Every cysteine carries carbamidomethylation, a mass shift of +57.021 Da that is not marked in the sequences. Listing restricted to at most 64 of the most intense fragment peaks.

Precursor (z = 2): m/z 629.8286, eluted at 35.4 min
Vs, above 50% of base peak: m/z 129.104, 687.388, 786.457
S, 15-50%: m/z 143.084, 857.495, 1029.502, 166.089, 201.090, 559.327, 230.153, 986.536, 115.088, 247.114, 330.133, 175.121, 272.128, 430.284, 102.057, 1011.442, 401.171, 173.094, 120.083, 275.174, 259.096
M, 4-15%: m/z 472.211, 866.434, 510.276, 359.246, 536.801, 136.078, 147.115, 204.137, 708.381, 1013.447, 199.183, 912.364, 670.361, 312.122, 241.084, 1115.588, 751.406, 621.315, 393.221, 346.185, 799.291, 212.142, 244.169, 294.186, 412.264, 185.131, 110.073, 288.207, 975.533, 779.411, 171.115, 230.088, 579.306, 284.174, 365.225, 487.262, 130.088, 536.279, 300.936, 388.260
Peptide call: TKYDYEAIAGK (near certain)
Formula: C57H87N13O19; Precursor mass error: +14.7 ppm; Intensity explained: 28%; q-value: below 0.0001; Observed mass: 1257.643 Da; Order not fixed by the main ion series: Y5-A7
Labelled peaks: 102.057 [Imm-E], 129.104 [y1-H2O], 130.088 [y1-NH3], 136.078 [Imm-Y], 147.115 [y1], 204.137 [y2], 212.142 [b2-H2O], 230.153 [b2], 275.174 [y3], 365.225 [a3], 388.260 [y4], 393.221 [b3], 579.306 [y10^2], 621.315 [p-NH3^2], 751.406 [y7], 866.434 [y8], 1029.502 [y9]

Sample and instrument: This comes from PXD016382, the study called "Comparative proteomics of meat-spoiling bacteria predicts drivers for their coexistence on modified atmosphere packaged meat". Sample conditions: material: bacterial cells; medium: meat simulation medium; time: exponential growth phase. The protease used was trypsin. Recorded with HCD fragmentation (instrument: Q Exactive HF-X).